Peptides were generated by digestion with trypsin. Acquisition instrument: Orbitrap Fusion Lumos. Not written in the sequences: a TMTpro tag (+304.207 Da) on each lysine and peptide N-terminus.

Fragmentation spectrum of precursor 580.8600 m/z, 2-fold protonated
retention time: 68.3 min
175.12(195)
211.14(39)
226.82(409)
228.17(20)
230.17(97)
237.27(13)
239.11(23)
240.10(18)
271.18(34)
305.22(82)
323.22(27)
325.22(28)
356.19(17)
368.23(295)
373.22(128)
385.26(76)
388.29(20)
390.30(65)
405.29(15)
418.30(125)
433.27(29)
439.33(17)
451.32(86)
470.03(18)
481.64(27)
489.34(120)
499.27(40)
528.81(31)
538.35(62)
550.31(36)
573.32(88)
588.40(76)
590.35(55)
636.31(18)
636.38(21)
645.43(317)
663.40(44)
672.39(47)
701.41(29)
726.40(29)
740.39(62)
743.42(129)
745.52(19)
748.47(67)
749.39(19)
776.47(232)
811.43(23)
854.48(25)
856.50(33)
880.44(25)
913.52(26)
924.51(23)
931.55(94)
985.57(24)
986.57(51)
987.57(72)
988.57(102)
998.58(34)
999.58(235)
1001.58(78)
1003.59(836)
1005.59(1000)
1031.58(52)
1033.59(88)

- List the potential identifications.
  LAVGMPIR (prob. 0.99)

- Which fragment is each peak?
  175.12 y1
271.18 y2-NH3
305.22 whole tag
368.23 y3-NH3
385.26 y3
390.30 a1
418.30 b1
489.34 b2
499.27 y4-NH3
573.32 y5
588.40 b3
645.43 b4
672.39 y6
726.40 y7-NH3
743.42 y7
748.47 a5
776.47 b5

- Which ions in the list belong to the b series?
  b1, b2, b3, b4 and b5.

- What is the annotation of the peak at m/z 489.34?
  m/z 489.34 is b2: the first 2 residues (LA), charge 1+.

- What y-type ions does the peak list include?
  y1, y3, y5, y6 and y7.